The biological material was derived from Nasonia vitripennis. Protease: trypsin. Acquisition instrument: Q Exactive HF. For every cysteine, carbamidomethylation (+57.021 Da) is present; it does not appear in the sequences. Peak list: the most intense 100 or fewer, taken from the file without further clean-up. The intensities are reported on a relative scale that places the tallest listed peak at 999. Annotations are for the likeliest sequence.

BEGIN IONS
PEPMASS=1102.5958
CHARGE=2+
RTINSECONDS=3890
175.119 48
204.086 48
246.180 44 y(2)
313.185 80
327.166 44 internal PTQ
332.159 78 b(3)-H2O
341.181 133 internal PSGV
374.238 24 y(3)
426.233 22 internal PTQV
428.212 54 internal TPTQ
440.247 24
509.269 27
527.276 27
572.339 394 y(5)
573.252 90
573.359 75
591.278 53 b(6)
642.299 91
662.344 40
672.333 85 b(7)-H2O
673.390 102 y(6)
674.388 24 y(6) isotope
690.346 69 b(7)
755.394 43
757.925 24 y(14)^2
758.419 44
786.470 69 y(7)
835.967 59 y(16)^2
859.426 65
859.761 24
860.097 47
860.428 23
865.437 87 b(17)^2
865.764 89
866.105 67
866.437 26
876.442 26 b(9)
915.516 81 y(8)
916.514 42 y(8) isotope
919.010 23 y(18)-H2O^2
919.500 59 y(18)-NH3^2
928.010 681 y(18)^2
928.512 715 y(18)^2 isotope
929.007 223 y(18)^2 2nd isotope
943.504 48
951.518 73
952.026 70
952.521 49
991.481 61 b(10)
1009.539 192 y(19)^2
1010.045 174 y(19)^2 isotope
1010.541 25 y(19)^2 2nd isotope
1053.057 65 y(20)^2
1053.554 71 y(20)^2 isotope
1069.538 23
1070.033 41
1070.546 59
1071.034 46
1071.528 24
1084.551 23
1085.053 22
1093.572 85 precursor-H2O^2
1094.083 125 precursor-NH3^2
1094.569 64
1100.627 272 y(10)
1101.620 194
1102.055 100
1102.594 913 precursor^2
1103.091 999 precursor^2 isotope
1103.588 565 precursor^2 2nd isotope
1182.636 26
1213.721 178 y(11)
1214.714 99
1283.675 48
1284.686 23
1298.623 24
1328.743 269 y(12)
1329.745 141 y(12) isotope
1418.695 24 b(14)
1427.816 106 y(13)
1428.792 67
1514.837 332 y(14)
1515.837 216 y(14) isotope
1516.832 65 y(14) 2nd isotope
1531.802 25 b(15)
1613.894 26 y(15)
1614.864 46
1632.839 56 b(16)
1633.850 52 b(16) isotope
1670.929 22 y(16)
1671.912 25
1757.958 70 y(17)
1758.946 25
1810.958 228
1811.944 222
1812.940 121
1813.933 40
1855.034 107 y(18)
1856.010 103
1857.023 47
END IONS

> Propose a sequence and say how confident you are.
VSYPSGVSVDIGKELTPTQVK [near certain, 99%]

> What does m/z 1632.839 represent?
Peak at m/z 1632.839, assigned b(16): the first 16 residues (VSYPSGVSVDIGKELT), charge 1+.